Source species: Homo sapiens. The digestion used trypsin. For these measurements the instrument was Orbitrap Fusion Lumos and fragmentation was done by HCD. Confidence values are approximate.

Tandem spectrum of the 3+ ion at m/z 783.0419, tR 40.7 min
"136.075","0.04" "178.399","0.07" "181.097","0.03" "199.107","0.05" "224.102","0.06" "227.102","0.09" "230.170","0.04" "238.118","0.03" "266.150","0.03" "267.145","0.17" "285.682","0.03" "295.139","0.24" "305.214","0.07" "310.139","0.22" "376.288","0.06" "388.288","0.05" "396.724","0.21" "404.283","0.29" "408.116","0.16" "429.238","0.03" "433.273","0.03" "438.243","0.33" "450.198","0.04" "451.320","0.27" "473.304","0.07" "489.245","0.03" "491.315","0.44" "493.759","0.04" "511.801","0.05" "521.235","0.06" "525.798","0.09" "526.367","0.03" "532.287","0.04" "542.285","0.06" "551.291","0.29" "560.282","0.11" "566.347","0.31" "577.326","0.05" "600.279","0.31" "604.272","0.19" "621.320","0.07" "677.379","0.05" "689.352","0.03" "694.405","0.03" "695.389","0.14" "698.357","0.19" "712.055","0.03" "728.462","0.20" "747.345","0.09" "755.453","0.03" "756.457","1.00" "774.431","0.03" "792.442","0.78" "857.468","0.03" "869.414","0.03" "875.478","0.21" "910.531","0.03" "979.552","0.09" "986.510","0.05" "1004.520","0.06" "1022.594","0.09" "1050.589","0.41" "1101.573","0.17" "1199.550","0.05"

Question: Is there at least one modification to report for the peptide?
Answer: Yes - a TMTpro tag on the N-terminus, phosphorylation on S8, phosphorylation on T12 and a TMTpro tag on K16.

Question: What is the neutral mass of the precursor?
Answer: 2346.104 Da, the result of (m/z minus 1.00728) times 3.

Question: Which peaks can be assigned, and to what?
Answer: y1 +K(tmtpro) 451.320, y2 +D 566.347, y3 +E 695.389, y4 +P 792.442, y4^2 396.724, y7 +PET(ph) 1199.550, y7^2 600.279, b1 +(tmtpro)-V 404.283, b2 +S 491.315, b5 +PPA 756.457, b7 +PG 910.531, y3-H2O 677.379, y4-H2O 774.431, y5-H3PO4 875.478, y5-H3PO4^2 438.243, y6-H3PO4 1004.520, y7-H3PO4 1101.573, y7-H3PO4^2 551.291, y11-H3PO4^2 747.345, b2-H2O 473.304, b8-H3PO4 979.552, b9-H3PO4 1050.589, a1 376.288, a5 728.462, int. PE-CO 199.107, int. PE 227.102, int. PPA 266.150, int. PET(ph) 408.116, whole tag 305.214

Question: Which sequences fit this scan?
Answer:
#1 (tmtpro)-VSPPAPGS(ph)APET(ph)PEDK(tmtpro) | 99%

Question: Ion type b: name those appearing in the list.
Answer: b1, b2, b5 and b7.

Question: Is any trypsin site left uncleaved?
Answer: Count: 0.

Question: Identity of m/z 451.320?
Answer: m/z 451.320 represents y1, namely the last residue (K), charge 1+.